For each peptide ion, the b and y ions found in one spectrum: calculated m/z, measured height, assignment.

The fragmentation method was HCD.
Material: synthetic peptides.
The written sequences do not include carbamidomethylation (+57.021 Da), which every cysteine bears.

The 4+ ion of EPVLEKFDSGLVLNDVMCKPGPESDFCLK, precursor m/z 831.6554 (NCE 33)
147.113/14.5 y1,227.103/6.3 b2,260.197/12.1 y2,326.171/6.7 b3
420.228/9.3 y3,439.255/4.1 b4,567.296/20.7 y4,568.298/12.1 b5
575.266/4.1 y10++,608.316/7.2 b11++,639.313/13.4 y11++,657.851/6.6 b12++
682.323/3.7 y5,714.393/5.0 b13++,719.329/14.8 y12++,760.367/4.3 y20+++
769.355/9.3 y6,784.849/35.3 y13++,834.383/21.8 y14++,891.897/19.2 y15++
948.918/32.8 y16++,995.450/10.5 y8,1005.460/25.4 y17++,1052.472/11.5 y9
1102.542/6.2 b10,1149.525/100.0 y10,1215.626/8.3 b11,1277.620/8.2 y11
1314.694/5.6 b12,1437.650/4.7 y12,1568.691/4.4 y13

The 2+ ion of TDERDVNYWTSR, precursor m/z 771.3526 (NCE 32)
175.119/6.2 y1,217.082/2.3 b2,262.151/1.9 y2,346.124/0.5 b3
363.199/2.5 y3,415.686/0.1 b7++,497.217/0.3 b8++,502.226/1.3 b4
549.278/3.2 y4,598.794/9.2 y9++,617.253/2.6 b5,663.315/100.0 y10++
712.341/3.0 y5,716.321/0.6 b6,720.829/0.8 y11++,826.384/3.8 y6
830.364/1.8 b7,925.453/3.8 y7,993.427/2.3 b8,1040.480/4.3 y8
1280.554/0.5 b10,1367.586/0.7 b11

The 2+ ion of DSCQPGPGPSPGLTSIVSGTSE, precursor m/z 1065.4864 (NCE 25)
148.060/20.2 y1,235.092/40.7 y2,363.097/30.3 b3,393.162/17.6 y4
480.194/100.0 y5,491.155/85.8 b4,579.262/47.5 y6,645.230/38.4 b6
779.378/26.4 y8,799.304/19.4 b8,880.426/22.9 y9,983.389/33.6 b10
1147.584/51.0 y12,1351.595/17.4 b14

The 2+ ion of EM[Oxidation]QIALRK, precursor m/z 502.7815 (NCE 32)
147.113/6.1 y1,244.171/0.6 y4++,277.085/15.3 b2,300.713/1.2 y5++
303.214/15.7 y2,364.742/6.5 y6++,405.144/8.3 b3,416.298/21.1 y3
438.260/13.9 y7++,487.335/100.0 y4,518.228/1.6 b4,589.265/1.3 b5
600.419/47.1 y5,728.478/68.7 y6,858.450/3.1 b7,875.513/0.7 y7

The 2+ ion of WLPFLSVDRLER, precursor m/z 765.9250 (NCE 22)
175.119/36.9 y1,300.171/12.5 b2,573.347/100.0 y4,616.343/87.1 y10++
657.376/8.5 b5,958.503/57.5 b8,1231.679/8.5 y10,1356.731/25.0 b11

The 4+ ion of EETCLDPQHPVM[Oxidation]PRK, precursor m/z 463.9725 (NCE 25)
147.113/2.6 y1,259.092/4.9 b2,294.166/0.5 y7+++,360.140/1.4 b3
369.203/59.9 y9+++,372.215/13.8 y6++,400.267/4.5 y3,407.545/20.5 y10+++
440.745/15.5 y7++,445.240/4.7 y11+++,498.583/24.3 y12+++,504.774/4.2 y8++
520.171/8.4 b4,532.266/15.9 y13+++,547.302/3.5 y4,553.300/100.0 y9++
610.814/28.4 y10++,633.255/2.6 b5,646.370/0.7 y5,667.356/11.9 y11++
743.423/15.3 y6,747.371/2.7 y12++,748.282/1.2 b6,880.482/4.0 y7

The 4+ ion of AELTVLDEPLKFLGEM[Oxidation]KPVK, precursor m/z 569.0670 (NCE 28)
147.113/9.5 y1,201.087/94.8 b2,314.171/17.3 b3,415.219/6.3 b4
511.290/7.5 y13+++,549.632/9.1 y14+++,587.327/53.2 y15+++,596.842/3.6 y10++
620.350/51.4 y16+++,653.384/4.8 y11++,654.032/46.8 y17+++,691.727/49.6 y18+++
701.910/37.0 y12++,747.407/5.2 y6,766.431/25.8 y13++,804.428/14.6 y7
823.945/63.8 y14++,880.487/100.0 y15++,917.512/4.8 y8,930.021/35.6 y16++
980.545/17.1 y17++

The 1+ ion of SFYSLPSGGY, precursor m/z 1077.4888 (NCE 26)
182.081/0.5 y1,235.108/2.7 b2,239.103/0.3 y2,296.124/1.4 y3
383.156/2.1 y4,398.171/3.2 b3,480.209/100.0 y5,485.203/5.4 b4
593.293/6.2 y6,598.287/2.5 b5,680.325/1.4 y7,695.340/0.5 b6
782.372/0.2 b7,839.393/0.5 b8,843.388/1.1 y8,896.415/0.7 b9
990.457/0.1 y9